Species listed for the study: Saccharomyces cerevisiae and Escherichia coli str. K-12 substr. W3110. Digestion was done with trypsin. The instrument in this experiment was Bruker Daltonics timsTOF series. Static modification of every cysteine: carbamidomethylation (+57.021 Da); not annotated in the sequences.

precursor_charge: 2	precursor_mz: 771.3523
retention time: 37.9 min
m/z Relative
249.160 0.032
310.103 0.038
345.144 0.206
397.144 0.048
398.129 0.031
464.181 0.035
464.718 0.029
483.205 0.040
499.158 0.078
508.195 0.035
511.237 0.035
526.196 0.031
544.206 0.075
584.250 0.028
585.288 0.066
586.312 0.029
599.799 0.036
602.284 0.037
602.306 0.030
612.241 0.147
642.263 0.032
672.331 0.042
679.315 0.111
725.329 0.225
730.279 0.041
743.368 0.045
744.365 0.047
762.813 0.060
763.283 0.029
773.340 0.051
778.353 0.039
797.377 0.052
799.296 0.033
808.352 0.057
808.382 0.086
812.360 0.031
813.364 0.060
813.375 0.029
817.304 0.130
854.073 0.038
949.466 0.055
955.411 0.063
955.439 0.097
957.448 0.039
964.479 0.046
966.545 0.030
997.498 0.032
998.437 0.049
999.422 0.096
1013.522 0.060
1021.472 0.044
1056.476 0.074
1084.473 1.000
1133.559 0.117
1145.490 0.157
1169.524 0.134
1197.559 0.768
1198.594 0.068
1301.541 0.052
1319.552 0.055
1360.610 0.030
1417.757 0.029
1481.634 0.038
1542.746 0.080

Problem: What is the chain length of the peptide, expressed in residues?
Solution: Peptide length = 12 residues.

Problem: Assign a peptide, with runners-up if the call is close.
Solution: M[Oxidation]TPHPVEFELYY
Confidence: 0.98

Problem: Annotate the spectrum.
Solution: 345.144 y2, 483.205 b4, 602.284 int. PVEFE, 679.315 b6, 744.365 b7-CH4SO, 808.352 b7, 955.439 b8, 1056.476 a9, 1084.473 b9, 1133.559 b10-CH4SO, 1197.559 b10, 1360.610 b11

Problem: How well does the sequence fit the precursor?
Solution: Expected m/z 771.3527; deviation -0.5 ppm.